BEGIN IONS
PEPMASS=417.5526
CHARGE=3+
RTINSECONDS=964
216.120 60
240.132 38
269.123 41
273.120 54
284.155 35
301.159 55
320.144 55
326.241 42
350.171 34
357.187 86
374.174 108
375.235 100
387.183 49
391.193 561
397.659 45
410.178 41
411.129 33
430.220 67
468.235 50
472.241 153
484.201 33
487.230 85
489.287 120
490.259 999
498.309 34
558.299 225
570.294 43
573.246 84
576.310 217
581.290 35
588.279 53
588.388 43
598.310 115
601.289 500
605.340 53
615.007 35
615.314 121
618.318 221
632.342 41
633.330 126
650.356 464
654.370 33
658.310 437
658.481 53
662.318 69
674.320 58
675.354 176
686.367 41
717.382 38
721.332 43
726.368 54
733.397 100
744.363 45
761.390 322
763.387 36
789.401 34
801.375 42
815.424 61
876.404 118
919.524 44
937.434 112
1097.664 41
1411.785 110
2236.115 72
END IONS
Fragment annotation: 391.193 y3 +SER, 490.259 y4 +V, 618.318 y5 +Q, 675.354 y6 +G, 876.404 y9 +GGS, 375.235 b3 +KFV, 489.287 b5 +GG, 576.310 b6 +S, 633.330 b7 +G, 761.390 b8 +Q, 374.174 y3-NH3, 472.241 y4-H2O, 601.289 y5-NH3, 658.310 y6-NH3, 801.375 y8-H2O, 558.299 b6-H2O, 615.314 b7-H2O, 744.363 b8-NH3, 605.340 a7, 733.397 a8, 273.120 SGQ internal
Likeliest peptide: KFVGGSGQVSER
Reliability: almost certain
Modifications: none
Formula: C53H87N17O18
Error: -4.4 ppm
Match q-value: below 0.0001
Residues the ladder does not order: K1-V3, S10-R12

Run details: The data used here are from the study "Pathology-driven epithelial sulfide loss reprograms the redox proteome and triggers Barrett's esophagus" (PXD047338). The sample under study is from Homo sapiens. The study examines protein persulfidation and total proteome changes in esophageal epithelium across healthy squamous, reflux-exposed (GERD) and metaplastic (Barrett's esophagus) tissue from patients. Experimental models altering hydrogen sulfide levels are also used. Protein digestion was performed with trypsin. The instrument used was timsTOF Pro 2.